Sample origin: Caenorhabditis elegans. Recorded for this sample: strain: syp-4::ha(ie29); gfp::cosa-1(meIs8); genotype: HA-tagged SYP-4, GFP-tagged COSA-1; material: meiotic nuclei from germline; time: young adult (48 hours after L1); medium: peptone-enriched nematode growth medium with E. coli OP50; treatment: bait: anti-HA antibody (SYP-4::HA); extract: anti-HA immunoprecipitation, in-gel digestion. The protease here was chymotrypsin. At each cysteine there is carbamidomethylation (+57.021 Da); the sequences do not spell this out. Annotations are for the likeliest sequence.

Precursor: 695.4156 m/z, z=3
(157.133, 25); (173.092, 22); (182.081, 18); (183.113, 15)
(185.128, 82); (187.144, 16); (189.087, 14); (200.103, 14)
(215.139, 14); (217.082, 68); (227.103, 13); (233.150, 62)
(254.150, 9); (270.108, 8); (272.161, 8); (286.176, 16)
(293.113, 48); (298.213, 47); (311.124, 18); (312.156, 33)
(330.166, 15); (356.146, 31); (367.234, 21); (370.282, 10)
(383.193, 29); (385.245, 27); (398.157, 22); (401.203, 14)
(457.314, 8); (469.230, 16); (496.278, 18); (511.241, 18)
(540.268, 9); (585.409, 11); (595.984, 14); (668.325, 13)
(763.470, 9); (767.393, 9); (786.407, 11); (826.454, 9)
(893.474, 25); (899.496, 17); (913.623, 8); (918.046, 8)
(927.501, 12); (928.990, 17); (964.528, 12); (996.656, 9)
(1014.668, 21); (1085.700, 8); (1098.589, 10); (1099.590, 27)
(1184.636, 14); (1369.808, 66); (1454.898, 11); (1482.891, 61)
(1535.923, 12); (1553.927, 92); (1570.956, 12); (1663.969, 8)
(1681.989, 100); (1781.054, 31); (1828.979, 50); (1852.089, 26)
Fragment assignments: 233.15 = y2; 370.28 = b3; 457.31 = b4; 585.41 = b5; 913.62 = b8; 1014.67 = b9; 1369.81 = b12; 1482.89 = b13; 1553.93 = b14; 1681.99 = b15; 1781.05 = b16; 1852.09 = b17; 215.14 = y2-H2O; 286.18 = y3-H2O; 385.25 = y4-H2O; 996.66 = b9-H2O; 1535.92 = b14-H2O; 1663.97 = b15-H2O; 1454.90 = a13; 254.15 = int. VAT-H2O; 272.16 = int. VAT; 356.15 = int. PEE; 469.23 = int. PEEI; 540.27 = int. PEEIA; 668.33 = int. PEEIAQ
Matches: {"KKISKKVTTPEEIAQVATI": "99%"}
Calculated mass: 2083.2253 Da
Intensity explained: 45%
Backbone bonds with an ion: 11 of 18
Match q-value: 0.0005
Taxon: Caenorhabditis elegans
Neutral mass: 2083.225 Da
Residues whose order the peaks leave open: K1-I3, K6-T8, P10-E12, T18-I19